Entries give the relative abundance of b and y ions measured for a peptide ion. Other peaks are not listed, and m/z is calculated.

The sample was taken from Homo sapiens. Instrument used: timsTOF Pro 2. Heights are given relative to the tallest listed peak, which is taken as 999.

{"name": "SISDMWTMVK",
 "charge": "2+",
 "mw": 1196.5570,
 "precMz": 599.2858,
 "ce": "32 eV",
 "ions": [[1110.5322,81,"y9"],[997.4482,999,"y8"],[910.4161,290,"y7"],[795.3892,378,"y6"],[720.3021,83,"b6"],[664.3487,610,"y5"],[534.2228,119,"b5"],[478.2694,386,"y4"],[403.1823,358,"b4"],[377.2217,305,"y3"],[288.1554,146,"b3"],[246.1812,152,"y2"]]}

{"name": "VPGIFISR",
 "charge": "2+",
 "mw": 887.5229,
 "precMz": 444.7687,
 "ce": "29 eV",
 "ions": [[789.4617,447,"y7"],[692.4090,999,"y6"],[635.3875,148,"y5"],[522.3035,568,"y4"],[375.2350,173,"y3"],[262.1510,334,"y2"]]}

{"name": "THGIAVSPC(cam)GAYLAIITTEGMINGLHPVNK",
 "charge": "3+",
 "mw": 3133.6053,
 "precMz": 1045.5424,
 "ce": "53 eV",
 "ions": [[1623.8523,92,"y15"],[1511.7675,188,"b15"],[1510.7682,84,"y14"],[1308.6729,80,"y12"],[1235.1351,340,"y23(2+)"],[1214.6036,76,"b24(2+)"],[1214.5623,408,"b12"],[1179.6302,264,"y11"],[1122.6088,328,"y10"],[1051.4989,200,"b11"],[991.5684,252,"y9"],[978.4984,392,"b19(2+)"],[961.0324,483,"y18(2+)"],[923.4404,819,"b9"],[878.4843,256,"y8"],[756.3874,871,"b15(2+)"],[705.3639,216,"y13(2+)"],[699.8453,503,"b14(2+)"],[666.3569,507,"b7"],[664.3268,431,"b13(2+)"],[607.7848,999,"b12(2+)"],[594.3358,763,"y5"],[579.3250,316,"b6"],[496.2878,448,"y9(2+)"],[490.7346,711,"b10(2+)"],[480.2565,751,"b5"],[457.2769,392,"y4"],[409.2194,372,"b4"],[296.1353,324,"b3"],[239.1139,431,"b2"]]}